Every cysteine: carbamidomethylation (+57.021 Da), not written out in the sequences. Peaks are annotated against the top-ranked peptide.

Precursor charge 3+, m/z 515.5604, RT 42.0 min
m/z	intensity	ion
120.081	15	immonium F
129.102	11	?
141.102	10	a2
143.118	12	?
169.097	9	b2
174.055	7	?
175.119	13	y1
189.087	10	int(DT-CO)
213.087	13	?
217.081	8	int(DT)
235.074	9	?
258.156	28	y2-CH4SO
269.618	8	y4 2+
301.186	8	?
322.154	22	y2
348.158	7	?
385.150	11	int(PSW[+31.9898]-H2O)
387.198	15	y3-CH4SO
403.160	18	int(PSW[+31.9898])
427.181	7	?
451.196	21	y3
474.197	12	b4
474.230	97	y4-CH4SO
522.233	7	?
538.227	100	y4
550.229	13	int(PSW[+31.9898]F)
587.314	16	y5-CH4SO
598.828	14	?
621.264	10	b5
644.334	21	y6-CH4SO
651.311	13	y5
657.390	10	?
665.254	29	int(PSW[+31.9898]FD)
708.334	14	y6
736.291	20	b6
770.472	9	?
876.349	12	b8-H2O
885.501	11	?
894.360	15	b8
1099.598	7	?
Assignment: APSW[+31.9898]FDTGLSEM[+15.9949]R
Match confidence: good
Elemental formula: C66H97N17O24S
Backbone bonds with an ion: 10 of 12
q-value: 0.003
Protein: Alpha-crystallin B chain (CRYAB, P02511)
Residues: 57-69
Taxon: Homo sapiens

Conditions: organism=Homo sapiens. Sample conditions: material: right atrium biopsy; clinical group: mitral valve regurgitation; fraction: 11. Peptides were generated by digestion with trypsin. The instrument in this experiment was Q Exactive; ions were fragmented by HCD.